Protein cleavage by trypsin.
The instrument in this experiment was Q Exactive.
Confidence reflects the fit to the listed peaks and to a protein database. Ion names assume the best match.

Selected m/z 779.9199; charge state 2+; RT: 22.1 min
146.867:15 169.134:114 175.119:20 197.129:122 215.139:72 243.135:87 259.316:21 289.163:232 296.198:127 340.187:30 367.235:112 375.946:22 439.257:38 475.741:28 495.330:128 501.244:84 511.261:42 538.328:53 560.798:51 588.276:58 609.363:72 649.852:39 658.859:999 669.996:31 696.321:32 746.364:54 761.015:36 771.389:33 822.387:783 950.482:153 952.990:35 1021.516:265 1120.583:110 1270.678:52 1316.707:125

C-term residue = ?
R = arginine.

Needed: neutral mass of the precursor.
Applying (m/z − 1.00728) × 2 yields 1557.825 Da.

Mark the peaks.
y1 (175.12); y2 (289.16); y4 (501.24); y5 (588.28); y7 (822.39); y8 (950.48); y8^2+ (475.74); y9 (1021.52); y9^2+ (511.26); y10 (1120.58); y10^2+ (560.80); y12 (1316.71); y12^2+ (658.86); b2 (243.14); b3 (340.19); b4 (439.26); b5 (538.33); b6 (609.36); b12 (1270.68); y12-H2O^2+ (649.85); a2 (215.14); int(PV-CO) (169.13); int(PV) (197.13); int(PVV) (296.20); int(PVVA) (367.24); int(PVVAK) (495.33)

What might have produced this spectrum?
LEPVVAKPHSPDNR
Confidence: 0.99